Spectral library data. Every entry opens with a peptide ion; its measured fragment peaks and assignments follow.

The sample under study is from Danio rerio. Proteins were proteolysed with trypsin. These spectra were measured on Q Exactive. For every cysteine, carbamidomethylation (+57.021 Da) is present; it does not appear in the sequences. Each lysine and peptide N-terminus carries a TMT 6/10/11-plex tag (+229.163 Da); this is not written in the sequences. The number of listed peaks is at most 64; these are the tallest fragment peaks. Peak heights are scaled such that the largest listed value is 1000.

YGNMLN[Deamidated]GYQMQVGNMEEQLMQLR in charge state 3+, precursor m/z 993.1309
productMz:980.470 rel:1000 ion:b7+ | productMz:136.076 rel:966 ion:Imm-Y | productMz:923.450 rel:814 ion:b6+ | productMz:695.338 rel:772 ion:b4+ | productMz:808.422 rel:443 ion:b5+ | productMz:1348.635 rel:441 ion:y11+ | productMz:564.300 rel:403 ion:b3+ | productMz:175.119 rel:356 ion:y1+ |
productMz:547.303 rel:306 ion:y4+ | productMz:104.053 rel:182 ion:Imm-M | productMz:1144.539 rel:143 | productMz:230.170 rel:140 ion:cleaved tag | productMz:1115.542 rel:139 | productMz:2740.437 rel:129 | productMz:1046.525 rel:124 ion:y8+ | productMz:1447.691 rel:122 ion:y12+ |
productMz:393.234 rel:119 ion:b1+ | productMz:1448.712 rel:118 | productMz:1402.630 rel:116 ion:b10+ | productMz:288.203 rel:113 ion:y2+ | productMz:638.512 rel:100 | productMz:101.072 rel:86 ion:Imm-Q
Chance of being right: 0.99

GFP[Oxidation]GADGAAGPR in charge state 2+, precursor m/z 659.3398
productMz:528.291 rel:1000 ion:y6+ | productMz:1163.561 rel:557 | productMz:406.266 rel:530 ion:a2+ | productMz:287.193 rel:471 ion:b1+ | productMz:434.261 rel:459 ion:b2+ | productMz:230.170 rel:432 ion:cleaved tag | productMz:1160.552 rel:424 | productMz:884.423 rel:381 ion:y10+ |
productMz:255.145 rel:378 ion:y2-NH3+ | productMz:1162.558 rel:351 | productMz:312.167 rel:330 ion:y3-NH3+ | productMz:918.454 rel:302 ion:b8+ | productMz:847.417 rel:249 ion:b7+ | productMz:790.396 rel:243 ion:b6+ | productMz:357.142 rel:220 ion:internal P[Oxidation]GAD | productMz:259.198 rel:176 ion:a1+ |
productMz:604.332 rel:166 ion:b4+ | productMz:989.489 rel:160 ion:b9+ | productMz:1088.512 rel:149 | productMz:890.458 rel:142 ion:a8+ | productMz:383.205 rel:84 ion:y4-NH3+ | productMz:272.172 rel:67 ion:y2+ | productMz:140.082 rel:65 | productMz:771.376 rel:60 ion:y9+ |
productMz:1143.539 rel:60 | productMz:1145.542 rel:58 | productMz:511.265 rel:56 ion:y6-NH3+ | productMz:400.232 rel:56 ion:y4+ | productMz:647.373 rel:55 ion:a5+ | productMz:1046.512 rel:55 ion:b10+ | productMz:120.081 rel:54 ion:Imm-F | productMz:1031.493 rel:54 ion:y11+ |
productMz:186.154 rel:51 | productMz:675.368 rel:49 ion:b5+ | productMz:414.164 rel:49 ion:internal P[Oxidation]GADG | productMz:215.115 rel:48 | productMz:541.774 rel:47 | productMz:514.834 rel:47 | productMz:158.093 rel:47 ion:y1-NH3+ | productMz:485.201 rel:46 ion:internal P[Oxidation]GADGA |
productMz:329.193 rel:45 ion:y3+ | productMz:175.119 rel:44 ion:y1+ | productMz:114.103 rel:39
Chance of being right: 0.90

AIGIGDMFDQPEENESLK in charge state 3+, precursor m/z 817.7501
productMz:756.446 rel:1000 ion:b6+ | productMz:230.170 rel:610 ion:cleaved tag | productMz:576.393 rel:509 ion:y3+ | productMz:376.277 rel:477 ion:y1+ | productMz:120.081 rel:469 ion:Imm-F | productMz:887.482 rel:424 ion:b7+ | productMz:471.313 rel:390 ion:b3+ | productMz:104.053 rel:326 ion:Imm-M |
productMz:1149.583 rel:178 ion:b9+ | productMz:819.479 rel:160 ion:y5+ | productMz:1077.569 rel:149 ion:y7+ | productMz:1174.613 rel:142 ion:y8+ | productMz:227.103 rel:138 ion:internal PE | productMz:414.292 rel:134 ion:b2+ | productMz:2498.052 rel:133 | productMz:584.400 rel:133 ion:b4+ |
productMz:301.207 rel:123 ion:b1+ | productMz:199.108 rel:122 ion:internal PE-CO | productMz:490.867 rel:109 | productMz:489.358 rel:108 ion:y2+ | productMz:215.770 rel:105 | productMz:144.764 rel:104
Chance of being right: 0.99

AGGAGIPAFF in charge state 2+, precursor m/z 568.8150
productMz:543.309 rel:1000 ion:b5+ | productMz:120.081 rel:852 ion:Imm-F | productMz:628.398 rel:498 ion:a6+ | productMz:656.392 rel:443 ion:b6+ | productMz:169.097 rel:344 ion:internal PA | productMz:141.102 rel:221 ion:internal PA-CO | productMz:486.289 rel:205 ion:b4+ | productMz:230.171 rel:106 ion:cleaved tag |
productMz:515.314 rel:82 ion:a5+ | productMz:542.307 rel:63 | productMz:313.157 rel:59 ion:y2+ | productMz:301.208 rel:57 ion:b1+ | productMz:100.978 rel:56 | productMz:100.403 rel:52
Chance of being right: 0.99